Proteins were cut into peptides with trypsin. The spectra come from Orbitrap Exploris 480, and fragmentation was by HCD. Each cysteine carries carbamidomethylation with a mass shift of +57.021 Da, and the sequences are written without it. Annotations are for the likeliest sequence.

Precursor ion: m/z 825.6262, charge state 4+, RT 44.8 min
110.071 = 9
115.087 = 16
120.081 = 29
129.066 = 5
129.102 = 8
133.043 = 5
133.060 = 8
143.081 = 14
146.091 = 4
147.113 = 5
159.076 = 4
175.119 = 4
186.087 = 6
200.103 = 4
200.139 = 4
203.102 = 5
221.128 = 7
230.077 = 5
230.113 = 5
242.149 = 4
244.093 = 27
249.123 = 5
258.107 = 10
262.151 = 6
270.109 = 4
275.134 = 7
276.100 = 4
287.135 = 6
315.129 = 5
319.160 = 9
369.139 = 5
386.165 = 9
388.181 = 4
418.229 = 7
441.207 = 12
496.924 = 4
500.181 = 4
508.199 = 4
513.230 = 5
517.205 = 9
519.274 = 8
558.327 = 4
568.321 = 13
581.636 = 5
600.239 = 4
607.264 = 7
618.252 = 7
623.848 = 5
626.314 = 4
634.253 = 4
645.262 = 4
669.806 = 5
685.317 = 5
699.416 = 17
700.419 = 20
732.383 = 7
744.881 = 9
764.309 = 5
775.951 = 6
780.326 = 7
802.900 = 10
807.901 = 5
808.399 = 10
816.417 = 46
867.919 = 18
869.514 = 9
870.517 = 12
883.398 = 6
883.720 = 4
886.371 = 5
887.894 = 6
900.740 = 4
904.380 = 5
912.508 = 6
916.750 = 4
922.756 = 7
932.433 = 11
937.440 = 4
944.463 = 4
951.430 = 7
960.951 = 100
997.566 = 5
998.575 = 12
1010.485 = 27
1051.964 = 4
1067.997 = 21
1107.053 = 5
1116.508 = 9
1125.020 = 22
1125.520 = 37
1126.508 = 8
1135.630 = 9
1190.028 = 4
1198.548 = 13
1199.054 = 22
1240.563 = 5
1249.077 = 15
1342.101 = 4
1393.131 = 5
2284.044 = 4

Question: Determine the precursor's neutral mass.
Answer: The calculation (m/z − 1.00728) × 4 returns 3298.476 Da.

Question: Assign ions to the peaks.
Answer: 115.09 is a2+; 120.08 is imm F; 129.10 is y1-H2O+; 143.08 is b2+; 147.11 is y1+; 159.08 is TG internal; 186.09 is GQ internal; 221.13 is TF-CO internal; 230.08 is ND internal; 230.11 is a3+; 244.09 is DQ internal; 249.12 is TF internal; 258.11 is b3+; 287.14 is TGQ internal; 315.13 is ADQ internal; 319.16 is y3+; 369.14 is b4-NH3+; 386.17 is b4+; 388.18 is TGQT internal; 418.23 is y4+; 496.92 is y13+++; 500.18 is b5-NH3+; 517.21 is b5+; 519.27 is y5+; 558.33 is y10++; 600.24 is b6-H2O+; 618.25 is b6+; 732.38 is y7+; 744.88 is y13++; 867.92 is y15++; 886.37 is b9-H2O+; 904.38 is b9+; 932.43 is y16++; 960.95 is y17++; 1010.49 is y18++; 1068.00 is y19++; 1116.51 is y20-NH3++; 1125.02 is y20++; 1125.52 is y20++ isotope; 1190.03 is y21-NH3++; 1198.55 is y21++; 1199.05 is y21++ isotope; 1240.56 is y22-NH3++; 1249.08 is y22++

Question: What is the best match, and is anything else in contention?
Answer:
  AADQMTGQTFNDVGEMDEEDRKVNVTVGDK - near certain

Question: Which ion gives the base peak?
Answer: Assignment for m/z 960.951: y17++, i.e. the last 17 residues (GEMDEEDRKVNVTVGDK), charge 2+.

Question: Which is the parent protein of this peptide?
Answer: BnaCnng32920D protein (BnaCnng32920D, A0A078J5N2, Brassica napus), residues 420 to 449; it is shared, with other genes numbering 1.